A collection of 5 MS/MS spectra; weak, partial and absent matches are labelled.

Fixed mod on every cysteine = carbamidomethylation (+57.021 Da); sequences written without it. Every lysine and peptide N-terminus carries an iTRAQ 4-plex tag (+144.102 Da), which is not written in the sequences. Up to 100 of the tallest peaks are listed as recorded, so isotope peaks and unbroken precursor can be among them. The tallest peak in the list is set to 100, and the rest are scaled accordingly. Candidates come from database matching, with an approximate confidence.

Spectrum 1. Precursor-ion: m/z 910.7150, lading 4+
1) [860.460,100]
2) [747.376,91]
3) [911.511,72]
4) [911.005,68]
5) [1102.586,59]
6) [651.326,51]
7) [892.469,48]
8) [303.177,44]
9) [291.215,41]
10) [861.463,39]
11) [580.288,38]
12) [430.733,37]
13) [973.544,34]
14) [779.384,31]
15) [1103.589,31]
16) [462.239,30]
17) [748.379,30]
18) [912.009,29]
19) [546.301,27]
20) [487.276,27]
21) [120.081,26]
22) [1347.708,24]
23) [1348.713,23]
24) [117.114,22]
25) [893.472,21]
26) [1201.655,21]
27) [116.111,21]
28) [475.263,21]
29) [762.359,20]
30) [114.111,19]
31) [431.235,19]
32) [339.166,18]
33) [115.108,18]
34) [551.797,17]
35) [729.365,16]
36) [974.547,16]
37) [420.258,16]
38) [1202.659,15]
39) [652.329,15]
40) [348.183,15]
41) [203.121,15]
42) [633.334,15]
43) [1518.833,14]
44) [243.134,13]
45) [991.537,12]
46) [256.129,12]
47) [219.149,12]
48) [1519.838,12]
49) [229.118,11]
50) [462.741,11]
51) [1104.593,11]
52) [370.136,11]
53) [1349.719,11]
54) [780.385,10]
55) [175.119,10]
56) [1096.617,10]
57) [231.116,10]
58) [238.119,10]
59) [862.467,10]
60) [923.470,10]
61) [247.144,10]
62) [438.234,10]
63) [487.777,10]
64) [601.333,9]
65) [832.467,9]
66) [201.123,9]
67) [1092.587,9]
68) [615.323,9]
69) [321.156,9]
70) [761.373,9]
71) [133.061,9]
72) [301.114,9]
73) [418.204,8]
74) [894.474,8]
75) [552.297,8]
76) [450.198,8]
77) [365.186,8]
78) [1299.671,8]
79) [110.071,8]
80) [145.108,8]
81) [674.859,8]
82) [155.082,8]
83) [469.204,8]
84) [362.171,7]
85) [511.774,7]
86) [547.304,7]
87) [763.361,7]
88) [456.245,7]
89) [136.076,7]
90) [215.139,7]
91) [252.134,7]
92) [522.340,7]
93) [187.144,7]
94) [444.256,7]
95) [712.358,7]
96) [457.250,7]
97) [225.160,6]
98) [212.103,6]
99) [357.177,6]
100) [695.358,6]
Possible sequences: no confident match

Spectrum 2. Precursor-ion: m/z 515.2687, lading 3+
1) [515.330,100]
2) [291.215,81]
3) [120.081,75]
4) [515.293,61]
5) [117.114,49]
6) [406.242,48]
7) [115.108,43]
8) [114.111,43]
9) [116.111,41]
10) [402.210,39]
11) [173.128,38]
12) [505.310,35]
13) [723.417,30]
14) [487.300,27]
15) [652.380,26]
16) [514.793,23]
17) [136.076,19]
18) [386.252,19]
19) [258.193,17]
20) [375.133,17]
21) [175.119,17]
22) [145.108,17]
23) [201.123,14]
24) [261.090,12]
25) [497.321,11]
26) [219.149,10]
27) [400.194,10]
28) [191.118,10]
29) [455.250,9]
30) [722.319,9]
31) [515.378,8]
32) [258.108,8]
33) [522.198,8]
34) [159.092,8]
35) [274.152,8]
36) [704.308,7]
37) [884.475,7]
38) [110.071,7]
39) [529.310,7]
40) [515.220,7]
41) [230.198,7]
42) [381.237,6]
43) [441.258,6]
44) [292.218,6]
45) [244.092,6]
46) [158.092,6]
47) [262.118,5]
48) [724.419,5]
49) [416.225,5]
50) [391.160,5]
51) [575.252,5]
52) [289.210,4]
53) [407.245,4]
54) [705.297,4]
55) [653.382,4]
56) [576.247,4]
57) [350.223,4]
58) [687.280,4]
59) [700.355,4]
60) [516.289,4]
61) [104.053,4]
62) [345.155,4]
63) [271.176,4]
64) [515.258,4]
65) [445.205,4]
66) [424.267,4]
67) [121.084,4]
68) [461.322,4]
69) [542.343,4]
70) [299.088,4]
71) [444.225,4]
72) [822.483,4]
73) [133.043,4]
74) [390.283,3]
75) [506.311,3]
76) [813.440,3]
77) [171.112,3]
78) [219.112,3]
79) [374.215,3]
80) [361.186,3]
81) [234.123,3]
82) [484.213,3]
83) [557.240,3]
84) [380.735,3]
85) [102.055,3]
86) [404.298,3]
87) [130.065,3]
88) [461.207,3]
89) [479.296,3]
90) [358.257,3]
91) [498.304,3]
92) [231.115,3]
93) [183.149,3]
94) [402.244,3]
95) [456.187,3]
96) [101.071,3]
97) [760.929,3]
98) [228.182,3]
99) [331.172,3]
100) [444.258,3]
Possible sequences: unidentified

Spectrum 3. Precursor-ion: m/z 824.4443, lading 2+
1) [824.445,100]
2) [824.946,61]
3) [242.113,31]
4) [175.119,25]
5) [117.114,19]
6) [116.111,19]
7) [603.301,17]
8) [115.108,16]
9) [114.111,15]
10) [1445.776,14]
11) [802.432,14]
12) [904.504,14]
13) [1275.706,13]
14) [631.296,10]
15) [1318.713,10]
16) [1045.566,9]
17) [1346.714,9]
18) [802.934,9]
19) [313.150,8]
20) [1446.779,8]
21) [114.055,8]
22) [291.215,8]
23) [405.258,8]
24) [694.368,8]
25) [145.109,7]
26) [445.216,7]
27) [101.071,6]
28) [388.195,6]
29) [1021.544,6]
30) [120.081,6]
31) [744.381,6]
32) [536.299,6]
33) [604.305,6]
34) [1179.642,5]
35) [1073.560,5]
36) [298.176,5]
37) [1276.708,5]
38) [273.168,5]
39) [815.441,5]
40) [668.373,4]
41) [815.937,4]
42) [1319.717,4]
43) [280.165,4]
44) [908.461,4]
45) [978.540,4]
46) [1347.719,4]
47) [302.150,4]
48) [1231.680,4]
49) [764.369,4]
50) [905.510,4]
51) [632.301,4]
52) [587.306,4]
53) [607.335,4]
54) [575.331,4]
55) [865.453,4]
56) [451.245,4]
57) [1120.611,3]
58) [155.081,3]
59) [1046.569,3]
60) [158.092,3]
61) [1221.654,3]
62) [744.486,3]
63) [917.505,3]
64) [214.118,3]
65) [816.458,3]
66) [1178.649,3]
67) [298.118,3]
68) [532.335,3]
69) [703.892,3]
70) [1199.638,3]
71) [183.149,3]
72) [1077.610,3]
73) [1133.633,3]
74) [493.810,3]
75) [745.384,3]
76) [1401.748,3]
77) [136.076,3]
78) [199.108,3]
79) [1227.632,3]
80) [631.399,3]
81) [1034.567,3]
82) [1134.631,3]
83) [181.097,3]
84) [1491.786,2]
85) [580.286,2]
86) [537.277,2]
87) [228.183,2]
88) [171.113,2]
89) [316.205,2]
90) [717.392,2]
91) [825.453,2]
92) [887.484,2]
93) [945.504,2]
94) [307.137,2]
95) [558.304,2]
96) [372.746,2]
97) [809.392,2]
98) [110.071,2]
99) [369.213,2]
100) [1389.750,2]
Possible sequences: unassigned

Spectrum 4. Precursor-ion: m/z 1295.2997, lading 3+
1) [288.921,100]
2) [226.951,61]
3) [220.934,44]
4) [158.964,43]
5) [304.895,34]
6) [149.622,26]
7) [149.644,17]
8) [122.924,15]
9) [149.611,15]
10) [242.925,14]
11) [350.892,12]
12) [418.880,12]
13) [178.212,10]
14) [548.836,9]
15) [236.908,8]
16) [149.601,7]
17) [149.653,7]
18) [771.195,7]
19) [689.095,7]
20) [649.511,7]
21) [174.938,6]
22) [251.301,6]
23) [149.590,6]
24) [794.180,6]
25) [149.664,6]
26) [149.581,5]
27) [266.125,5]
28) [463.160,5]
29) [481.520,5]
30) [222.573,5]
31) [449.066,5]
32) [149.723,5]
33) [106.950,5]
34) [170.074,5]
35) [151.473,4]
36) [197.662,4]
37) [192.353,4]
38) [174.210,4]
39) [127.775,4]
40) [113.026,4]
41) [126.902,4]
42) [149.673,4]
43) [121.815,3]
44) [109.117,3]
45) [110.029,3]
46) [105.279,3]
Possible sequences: not identified

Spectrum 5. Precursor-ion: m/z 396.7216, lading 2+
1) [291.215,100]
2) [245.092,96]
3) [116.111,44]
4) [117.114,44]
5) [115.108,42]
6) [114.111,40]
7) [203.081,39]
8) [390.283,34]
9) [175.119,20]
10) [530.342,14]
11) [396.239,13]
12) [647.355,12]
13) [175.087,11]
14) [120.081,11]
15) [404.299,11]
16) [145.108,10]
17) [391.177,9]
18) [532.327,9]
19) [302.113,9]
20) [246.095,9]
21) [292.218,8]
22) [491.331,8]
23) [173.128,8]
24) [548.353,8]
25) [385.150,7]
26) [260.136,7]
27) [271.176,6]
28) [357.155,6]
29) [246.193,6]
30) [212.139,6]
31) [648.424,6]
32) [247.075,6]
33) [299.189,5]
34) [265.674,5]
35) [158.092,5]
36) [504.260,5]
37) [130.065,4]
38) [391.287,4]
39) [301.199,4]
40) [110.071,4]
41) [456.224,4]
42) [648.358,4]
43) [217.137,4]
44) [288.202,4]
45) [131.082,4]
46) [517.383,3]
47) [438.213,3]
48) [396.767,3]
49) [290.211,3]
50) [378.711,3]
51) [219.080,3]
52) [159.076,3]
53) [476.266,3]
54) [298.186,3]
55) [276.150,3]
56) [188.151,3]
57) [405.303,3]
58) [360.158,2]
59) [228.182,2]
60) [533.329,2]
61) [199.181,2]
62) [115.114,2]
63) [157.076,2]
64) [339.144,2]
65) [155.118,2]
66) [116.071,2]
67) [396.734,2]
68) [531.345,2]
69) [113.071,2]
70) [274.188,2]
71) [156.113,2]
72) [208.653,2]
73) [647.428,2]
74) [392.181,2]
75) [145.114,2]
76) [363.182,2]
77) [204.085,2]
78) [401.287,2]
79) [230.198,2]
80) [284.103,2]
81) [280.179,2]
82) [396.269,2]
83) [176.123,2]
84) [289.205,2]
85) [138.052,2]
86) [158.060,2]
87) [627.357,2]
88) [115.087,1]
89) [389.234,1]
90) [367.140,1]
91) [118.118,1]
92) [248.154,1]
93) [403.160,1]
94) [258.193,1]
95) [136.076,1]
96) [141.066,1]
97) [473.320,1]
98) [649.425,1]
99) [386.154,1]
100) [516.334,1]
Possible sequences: unknown

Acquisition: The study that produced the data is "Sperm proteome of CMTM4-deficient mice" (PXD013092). The origin of the sample is Mus musculus. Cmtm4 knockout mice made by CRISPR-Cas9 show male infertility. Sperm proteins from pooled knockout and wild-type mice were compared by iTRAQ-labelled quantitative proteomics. Pooled sperm proteins reduced with DTT, alkylated with iodoacetamide, trypsin digested overnight, iTRAQ labelled; analysed on a Q Exactive. Proteolytic enzyme: trypsin. The instrument in this experiment was Q Exactive.